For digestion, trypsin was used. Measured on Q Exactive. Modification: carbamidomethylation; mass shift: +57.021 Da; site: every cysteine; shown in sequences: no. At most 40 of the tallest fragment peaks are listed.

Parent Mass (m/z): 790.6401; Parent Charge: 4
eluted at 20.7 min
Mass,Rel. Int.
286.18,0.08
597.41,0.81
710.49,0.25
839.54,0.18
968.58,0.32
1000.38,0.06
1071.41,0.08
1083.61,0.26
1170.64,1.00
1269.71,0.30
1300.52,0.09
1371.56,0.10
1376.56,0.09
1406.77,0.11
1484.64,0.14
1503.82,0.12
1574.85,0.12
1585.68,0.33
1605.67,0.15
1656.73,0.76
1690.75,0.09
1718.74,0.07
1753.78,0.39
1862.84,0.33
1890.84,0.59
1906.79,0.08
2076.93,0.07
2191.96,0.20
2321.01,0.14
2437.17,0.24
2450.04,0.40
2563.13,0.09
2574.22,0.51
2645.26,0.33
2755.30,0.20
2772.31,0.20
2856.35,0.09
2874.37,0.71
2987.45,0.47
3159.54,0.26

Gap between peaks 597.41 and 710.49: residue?
The gap comes to 113.08. The residue that fits is leucine or isoleucine (L/I), residue mass 113.08.

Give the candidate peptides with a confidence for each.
{"TALTQAHCEACRADAPHVSDEELPVLLR": "high"}

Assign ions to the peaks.
b3 = 286.18, y5 = 597.41, y6 = 710.49, y7 = 839.54, y8 = 968.58, y9 = 1083.61, y10 = 1170.64, y11 = 1269.71, y12 = 1406.77, y13 = 1503.82, y14 = 1574.85, b14 = 1585.68, b15 = 1656.73, b16 = 1753.78, a17 = 1862.84, b17 = 1890.84, b19 = 2076.93, b20 = 2191.96, b21 = 2321.01, y21 = 2437.17, b22 = 2450.04, b23 = 2563.13, y22 = 2574.22, y23 = 2645.26, y24-H2O = 2755.30, y25-H2O = 2856.35, y25 = 2874.37, y26 = 2987.45, precursor = 3159.54

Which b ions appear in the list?
b3, b14, b15, b16, b17, b19, b20, b21, b22 and b23.

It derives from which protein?
Pterin-4-alpha-carbinolamine dehydratase (phhB, P43335), residues 2 to 29.

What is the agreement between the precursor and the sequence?
Theory gives m/z 790.6382; the error is then +2.4 ppm.